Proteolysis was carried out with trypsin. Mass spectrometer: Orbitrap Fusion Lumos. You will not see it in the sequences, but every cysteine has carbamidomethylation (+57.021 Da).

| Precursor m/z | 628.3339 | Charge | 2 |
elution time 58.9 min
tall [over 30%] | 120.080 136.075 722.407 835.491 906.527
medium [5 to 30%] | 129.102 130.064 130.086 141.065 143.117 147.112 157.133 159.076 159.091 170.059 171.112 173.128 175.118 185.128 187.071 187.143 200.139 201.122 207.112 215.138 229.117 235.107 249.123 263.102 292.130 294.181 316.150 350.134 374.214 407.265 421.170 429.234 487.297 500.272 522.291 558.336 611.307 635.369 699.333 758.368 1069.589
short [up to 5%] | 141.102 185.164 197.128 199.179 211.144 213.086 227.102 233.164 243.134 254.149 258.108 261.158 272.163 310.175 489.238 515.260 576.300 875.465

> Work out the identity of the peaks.
147.11 -> y1+ | 294.18 -> y2+ | 407.27 -> y3+ | 522.29 -> y4+ | 635.37 -> y5+ | 722.41 -> y6+ | 835.49 -> y7+ | 906.53 -> y8+ | 1069.59 -> y9+ | 187.07 -> b2+ | 350.13 -> b3+ | 421.17 -> b4+ | 129.10 -> y1-H2O+ | 130.09 -> y1-NH3+ | 159.08 -> a2+ | 157.13 -> internal-AL-CO | 173.13 -> internal-LS-CO | 185.13 -> internal-AL | 201.12 -> internal-LS | 207.11 -> internal-YA-CO | 229.12 -> internal-LD | 233.16 -> internal-IF-CO | 235.11 -> internal-YA | 261.16 -> internal-IF | 316.15 -> internal-SLD | 429.23 -> internal-LSLD | 120.08 -> imm. F | 136.08 -> imm. Y

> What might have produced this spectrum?
GEYALSLDIFK [99%]

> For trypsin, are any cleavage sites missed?
There are none.

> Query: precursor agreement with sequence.
The error is +2.9 ppm relative to the theoretical m/z of 628.3321.

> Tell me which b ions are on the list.
b2, b3 and b4.

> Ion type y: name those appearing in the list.
y1, y2, y3, y4, y5, y6, y7, y8 and y9.